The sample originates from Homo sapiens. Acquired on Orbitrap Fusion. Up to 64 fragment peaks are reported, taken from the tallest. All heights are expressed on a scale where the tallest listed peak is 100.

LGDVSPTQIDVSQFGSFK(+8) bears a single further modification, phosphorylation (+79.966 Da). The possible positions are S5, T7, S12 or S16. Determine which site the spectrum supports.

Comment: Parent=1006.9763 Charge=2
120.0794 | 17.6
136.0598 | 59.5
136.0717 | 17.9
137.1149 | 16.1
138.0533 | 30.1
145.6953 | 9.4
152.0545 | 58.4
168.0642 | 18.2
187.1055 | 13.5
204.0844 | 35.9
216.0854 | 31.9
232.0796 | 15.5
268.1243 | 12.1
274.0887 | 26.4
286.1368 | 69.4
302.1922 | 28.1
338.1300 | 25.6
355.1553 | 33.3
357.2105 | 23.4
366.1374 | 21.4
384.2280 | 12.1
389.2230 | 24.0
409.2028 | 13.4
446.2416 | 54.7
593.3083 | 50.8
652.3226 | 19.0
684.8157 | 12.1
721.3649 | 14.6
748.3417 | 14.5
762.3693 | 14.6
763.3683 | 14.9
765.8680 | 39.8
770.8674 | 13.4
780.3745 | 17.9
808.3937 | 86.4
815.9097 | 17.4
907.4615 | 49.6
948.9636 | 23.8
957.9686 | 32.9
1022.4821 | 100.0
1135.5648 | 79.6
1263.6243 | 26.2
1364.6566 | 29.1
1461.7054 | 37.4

S5 fits y12 at 1364.6566 and y13 at 1461.7054; the alternative, T7, fails to. S5 accounts for y7 at 808.3937, y9 at 1022.4821 and y10 at 1135.5648, which S12 cannot do. When tested against y7 at 808.3937, y9 at 1022.4821 and y10 at 1135.5648, the placement at S5 holds and the placement at S16 does not. The modification lies on S5, hence LGDVS(ph)PTQIDVSQFGSFK(+8).

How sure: almost certain
Assigned peaks:
F immonium: 120.0794
y1-H2O: 137.1149
int VS: 187.1055
b3-H2O: 268.1243
b3: 286.1368
y2: 302.1922
y3: 389.2230
y4: 446.2416
y5: 593.3083
b7-H3PO4: 652.3226
y6: 721.3649
y14-H3PO4²⁺: 765.8680
b8-H3PO4: 780.3745
y7: 808.3937
y8: 907.4615
precursor-H3PO4²⁺: 957.9686
y9: 1022.4821
y10: 1135.5648
y11: 1263.6243
y12: 1364.6566
y13: 1461.7054